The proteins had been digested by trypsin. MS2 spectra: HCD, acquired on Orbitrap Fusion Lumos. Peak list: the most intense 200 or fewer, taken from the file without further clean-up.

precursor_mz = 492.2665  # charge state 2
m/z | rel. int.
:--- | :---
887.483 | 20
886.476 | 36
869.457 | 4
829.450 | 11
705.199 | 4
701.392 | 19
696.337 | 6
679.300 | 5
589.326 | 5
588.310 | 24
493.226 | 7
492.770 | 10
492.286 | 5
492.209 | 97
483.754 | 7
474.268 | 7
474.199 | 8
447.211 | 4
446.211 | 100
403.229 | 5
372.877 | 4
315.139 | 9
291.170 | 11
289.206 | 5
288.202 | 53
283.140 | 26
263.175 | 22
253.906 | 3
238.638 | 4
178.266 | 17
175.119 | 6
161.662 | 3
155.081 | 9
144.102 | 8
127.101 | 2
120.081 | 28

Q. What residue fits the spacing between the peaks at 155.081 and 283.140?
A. The distance between the peaks is 128.059, which fits the residue mass of glutamine (Q), 128.059.

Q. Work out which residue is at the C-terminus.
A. It is arginine (R).

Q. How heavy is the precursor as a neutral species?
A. The expression (m/z − 1.00728) × 2 evaluates to 982.518 Da.

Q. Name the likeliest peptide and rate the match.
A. PGQLNADLR, 99%

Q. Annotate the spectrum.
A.
mz,ion
155.081,b(2)+
175.119,y(1)+
283.140,b(3)+
288.202,y(2)+
289.206,y(2)+ isotope
403.229,y(3)+
474.268,y(4)+
483.754,precursor-NH3++
588.310,y(5)+
679.300,b(7)-NH3+
696.337,b(7)+
701.392,y(6)+
829.450,y(7)+
869.457,y(8)-NH3+
886.476,y(8)+
887.483,y(8)+ isotope